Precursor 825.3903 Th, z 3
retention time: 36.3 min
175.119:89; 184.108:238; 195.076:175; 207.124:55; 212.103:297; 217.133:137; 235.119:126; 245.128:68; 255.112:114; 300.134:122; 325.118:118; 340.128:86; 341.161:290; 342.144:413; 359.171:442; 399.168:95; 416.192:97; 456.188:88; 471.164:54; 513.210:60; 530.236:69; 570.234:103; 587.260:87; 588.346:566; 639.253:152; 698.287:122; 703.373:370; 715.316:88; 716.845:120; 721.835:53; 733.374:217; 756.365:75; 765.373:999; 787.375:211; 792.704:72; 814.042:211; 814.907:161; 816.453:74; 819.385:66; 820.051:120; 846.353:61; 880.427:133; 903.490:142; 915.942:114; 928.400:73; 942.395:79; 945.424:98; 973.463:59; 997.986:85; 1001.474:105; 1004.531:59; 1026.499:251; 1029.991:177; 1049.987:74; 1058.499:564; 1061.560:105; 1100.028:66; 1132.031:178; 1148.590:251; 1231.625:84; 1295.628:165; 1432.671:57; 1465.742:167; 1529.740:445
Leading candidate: NPFGGGNAMVPHM[Oxidation]SGTSLDAQK[hydroxyisobutyryl]R
Reliability: 0.85
Runners-up: anything else (0.15)
Modifications: oxidation on M13 and hydroxyisobutyrylation on K22 | Bonds covered: 20 of 22 | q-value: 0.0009 | Order not fixed by the main ion series: A20-K22
Explained peaks: 175.119: y1 | 184.108: a2 | 195.076: b2-NH3 | 207.124: PH-CO internal | 212.103: b2 | 217.133: PF-CO internal | 235.119: PH internal | 245.128: PF internal | 341.161: b3-H2O | 342.144: b3-NH3 | 359.171: b3 | 399.168: b4-NH3 | 416.192: b4 | 456.188: b5-NH3 | 513.210: b6-NH3 | 530.236: b6 | 588.346: y4 | 698.287: b8-NH3 | 703.373: y5 | 715.316: b8 | 716.845: y12^2 | 733.374: y13-CH4SO^2 | 756.365: y13-H2O^2 | 765.373: y13^2 | 787.375: y22^3 | 814.907: y14^2 | 816.453: y6 | 819.385: p-H2O^3 | 846.353: b9 | 880.427: y15^2 | 903.490: y7 | 915.942: y16^2 | 928.400: b10-NH3 | 945.424: b10 | 997.986: y19-CH4SO^2 | 1001.474: y18^2 | 1004.531: y8 | 1026.499: y20-CH4SO^2 | 1029.991: y19^2 | 1049.987: y20-NH3^2 | 1058.499: y20^2 | 1061.560: y9 | 1100.028: y21-CH4SO^2 | 1132.031: y21^2 | 1148.590: y10 | 1231.625: y11-CH4SO | 1295.628: y11 | 1465.742: y13-CH4SO | 1529.740: y13

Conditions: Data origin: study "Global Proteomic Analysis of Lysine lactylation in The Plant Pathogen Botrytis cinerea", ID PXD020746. Sample details: organism: Botrytis cinerea; strain: B05.10; material: mycelium; genotype: wild type; medium: YEPD; extract: anti-lactyllysine enriched tryptic peptides. The peptides come from proteins digested with trypsin. How were the spectra acquired? On Q Exactive HF, using HCD.